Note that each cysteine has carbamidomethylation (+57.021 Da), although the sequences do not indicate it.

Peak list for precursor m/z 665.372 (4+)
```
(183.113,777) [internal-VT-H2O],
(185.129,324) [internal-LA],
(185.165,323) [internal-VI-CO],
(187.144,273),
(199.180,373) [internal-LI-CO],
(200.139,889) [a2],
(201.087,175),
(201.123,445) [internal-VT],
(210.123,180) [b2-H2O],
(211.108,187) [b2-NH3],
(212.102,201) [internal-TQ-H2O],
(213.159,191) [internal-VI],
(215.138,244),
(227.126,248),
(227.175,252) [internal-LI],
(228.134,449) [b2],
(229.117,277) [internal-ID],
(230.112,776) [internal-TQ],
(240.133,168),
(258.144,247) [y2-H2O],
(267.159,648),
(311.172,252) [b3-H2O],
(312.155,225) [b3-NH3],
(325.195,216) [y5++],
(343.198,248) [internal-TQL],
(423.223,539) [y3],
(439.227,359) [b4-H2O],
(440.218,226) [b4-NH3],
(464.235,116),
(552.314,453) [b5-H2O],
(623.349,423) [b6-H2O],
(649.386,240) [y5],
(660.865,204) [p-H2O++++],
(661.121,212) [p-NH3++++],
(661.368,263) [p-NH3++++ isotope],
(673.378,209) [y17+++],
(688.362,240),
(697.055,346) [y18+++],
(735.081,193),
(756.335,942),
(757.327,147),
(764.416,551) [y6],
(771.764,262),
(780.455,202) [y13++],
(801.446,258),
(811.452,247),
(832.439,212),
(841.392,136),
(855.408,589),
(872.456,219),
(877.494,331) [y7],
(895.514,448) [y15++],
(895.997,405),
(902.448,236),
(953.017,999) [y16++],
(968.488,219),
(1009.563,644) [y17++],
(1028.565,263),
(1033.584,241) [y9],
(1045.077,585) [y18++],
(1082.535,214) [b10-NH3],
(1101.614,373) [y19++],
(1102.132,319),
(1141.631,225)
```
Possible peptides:
#1 QVTQLAIDTEERLKGVIDLIFEK (99%)
Mods: none | Theoretical neutral mass: 2657.4640 Da | Bonds covered: 12 of 22 | Source protein: Eukaryotic translation initiation factor 4 gamma 1 (EIF4G1, Q04637) | Position in protein: 782-804 | Taxon: Homo sapiens | Residues the ladder does not order: Q1-V2, T3-Q4, T9-E10, E11-K14, G15-V16, F21-K23

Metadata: Species: Homo sapiens. Experimental condition: material: lung tissue; clinical group: lung adenocarcinoma tumor; method: nanoLC-MS/MS, Q Exactive Plus, data-dependent, label-free. Protein digestion was performed with trypsin. Precursor fragmentation: HCD.